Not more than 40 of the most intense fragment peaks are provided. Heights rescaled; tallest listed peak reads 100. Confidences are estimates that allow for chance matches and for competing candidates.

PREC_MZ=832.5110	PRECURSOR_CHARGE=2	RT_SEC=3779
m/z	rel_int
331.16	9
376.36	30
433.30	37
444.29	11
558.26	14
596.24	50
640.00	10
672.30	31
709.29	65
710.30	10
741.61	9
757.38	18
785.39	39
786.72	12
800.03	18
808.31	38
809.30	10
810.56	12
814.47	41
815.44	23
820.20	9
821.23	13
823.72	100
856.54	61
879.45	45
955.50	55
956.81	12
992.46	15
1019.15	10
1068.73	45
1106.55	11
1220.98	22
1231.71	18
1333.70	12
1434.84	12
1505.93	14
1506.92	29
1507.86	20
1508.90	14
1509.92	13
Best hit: (+229.16)-TLNNLAVLYGK(+229.16)
Match probability: 99%
Modified residues: a TMT 6/10/11-plex tag on the N-terminus and a TMT 6/10/11-plex tag on K11
Calculated mass: 1663.0074 Da
Precursor error: +0.0 ppm
Matched intensity: 71%
Cleavages seen: 10 of 10
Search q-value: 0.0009
Peaks accounted for:
p-H2O++ 823.72
y(4) 709.29
b(6) 856.54
b(7) 955.50
y(3) 596.24
y(6) 879.45
b(8) 1068.73
b(5) 785.39
y(5) 808.31
y(2) 433.30
b(4) 672.30
y(1) 376.36
a(5) 757.38
b(9) 1231.71
y(7) 992.46
b(3) 558.26
y(10) 1333.70
b(2) 444.29
y(8) 1106.55
y(4) M+1 710.30
y(5) M+1 809.30
b(1) 331.16

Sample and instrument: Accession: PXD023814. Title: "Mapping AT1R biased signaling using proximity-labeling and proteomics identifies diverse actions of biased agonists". The biological material was derived from Homo sapiens. Enzyme used for proteolysis: trypsin. Peptide fragmentation: CID. Fragments were measured at unit resolution, so match them within 0.5 m/z.